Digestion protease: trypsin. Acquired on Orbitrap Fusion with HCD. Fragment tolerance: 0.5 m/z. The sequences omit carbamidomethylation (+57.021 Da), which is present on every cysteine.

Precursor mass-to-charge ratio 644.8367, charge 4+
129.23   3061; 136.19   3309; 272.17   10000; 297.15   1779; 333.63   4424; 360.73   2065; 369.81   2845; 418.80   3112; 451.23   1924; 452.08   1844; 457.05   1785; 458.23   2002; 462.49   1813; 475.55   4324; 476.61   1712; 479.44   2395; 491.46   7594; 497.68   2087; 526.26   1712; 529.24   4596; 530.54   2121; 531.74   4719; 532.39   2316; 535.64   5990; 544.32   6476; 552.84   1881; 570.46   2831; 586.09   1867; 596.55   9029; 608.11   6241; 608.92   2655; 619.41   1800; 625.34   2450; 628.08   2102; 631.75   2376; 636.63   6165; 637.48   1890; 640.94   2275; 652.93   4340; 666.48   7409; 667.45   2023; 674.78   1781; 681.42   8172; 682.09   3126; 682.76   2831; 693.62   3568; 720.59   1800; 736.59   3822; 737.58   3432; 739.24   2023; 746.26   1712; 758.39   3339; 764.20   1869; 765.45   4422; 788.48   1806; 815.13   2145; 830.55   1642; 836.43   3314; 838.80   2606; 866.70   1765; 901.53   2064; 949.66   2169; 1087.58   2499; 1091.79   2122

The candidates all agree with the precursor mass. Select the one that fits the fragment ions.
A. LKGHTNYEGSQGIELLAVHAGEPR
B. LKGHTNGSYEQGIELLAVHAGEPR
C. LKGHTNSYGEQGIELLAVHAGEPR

Candidate C. b and y ion matches: 25 for A, 24 for B and 28 for C.

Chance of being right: 99%
Explained peaks: 136.19 -> imm Y | 272.17 -> y2 | 333.63 -> y6^2+ | 369.81 -> b7^2+ | 418.80 -> y8^2+ | 451.23 -> b8^2+ | 458.23 -> y4 | 529.24 -> y5 | 544.32 -> b10^2+ | 596.55 -> y11^2+ | 652.93 -> y12^2+ | 666.48 -> y6 | 667.45 -> y6 iso1 | 681.42 -> y13^2+ | 693.62 -> b13^2+ | 765.45 -> y7 | 836.43 -> y8 | 838.80 -> y16^2+ | 901.53 -> b8 | 949.66 -> y9 | 1087.58 -> b10